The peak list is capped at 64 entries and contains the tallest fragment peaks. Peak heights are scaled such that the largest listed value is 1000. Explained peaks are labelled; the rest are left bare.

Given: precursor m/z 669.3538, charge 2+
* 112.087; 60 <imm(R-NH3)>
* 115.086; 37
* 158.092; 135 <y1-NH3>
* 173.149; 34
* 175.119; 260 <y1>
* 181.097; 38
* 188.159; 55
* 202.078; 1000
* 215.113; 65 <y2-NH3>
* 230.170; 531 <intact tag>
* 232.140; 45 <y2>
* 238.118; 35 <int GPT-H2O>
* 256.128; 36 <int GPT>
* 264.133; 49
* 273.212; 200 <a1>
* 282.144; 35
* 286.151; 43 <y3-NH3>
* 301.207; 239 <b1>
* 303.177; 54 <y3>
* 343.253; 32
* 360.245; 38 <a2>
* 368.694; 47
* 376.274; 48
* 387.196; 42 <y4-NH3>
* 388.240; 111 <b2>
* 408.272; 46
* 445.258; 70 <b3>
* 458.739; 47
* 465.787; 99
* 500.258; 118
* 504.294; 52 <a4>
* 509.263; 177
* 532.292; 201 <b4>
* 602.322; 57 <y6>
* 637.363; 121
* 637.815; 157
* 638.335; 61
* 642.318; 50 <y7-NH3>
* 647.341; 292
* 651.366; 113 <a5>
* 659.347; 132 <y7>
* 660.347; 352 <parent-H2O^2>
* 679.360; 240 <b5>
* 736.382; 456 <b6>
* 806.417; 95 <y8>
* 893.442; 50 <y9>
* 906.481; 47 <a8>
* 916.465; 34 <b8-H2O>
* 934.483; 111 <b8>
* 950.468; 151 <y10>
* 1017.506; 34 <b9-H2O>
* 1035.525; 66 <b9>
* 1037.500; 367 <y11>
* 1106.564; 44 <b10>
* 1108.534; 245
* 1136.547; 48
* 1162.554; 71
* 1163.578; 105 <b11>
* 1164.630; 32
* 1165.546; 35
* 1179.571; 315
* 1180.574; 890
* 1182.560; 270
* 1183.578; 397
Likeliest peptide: (tmt)-ASGSFGPTTAGR (prob. 99%)
PTMs: a TMT 6/10/11-plex tag on the N-terminus | Elemental formula: C54[13C]4H93N16[15N]O19 | Mass error: -0.6 ppm | Intensity explained: 50% | Bonds covered: 10 of 11 | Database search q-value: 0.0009 | Peptide ends: one end was not made by the enzyme | Order taken from the database: P7-T8

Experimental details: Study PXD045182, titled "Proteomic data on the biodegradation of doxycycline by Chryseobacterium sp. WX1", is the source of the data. The material is from Chryseobacterium sp. P567. Recorded for this sample: strain: WX1; material: cells; time: 24 h; medium: doxycycline degradation medium. Cleaved with trypsin. Spectra were recorded on Orbitrap Exploris 480 using HCD fragmentation.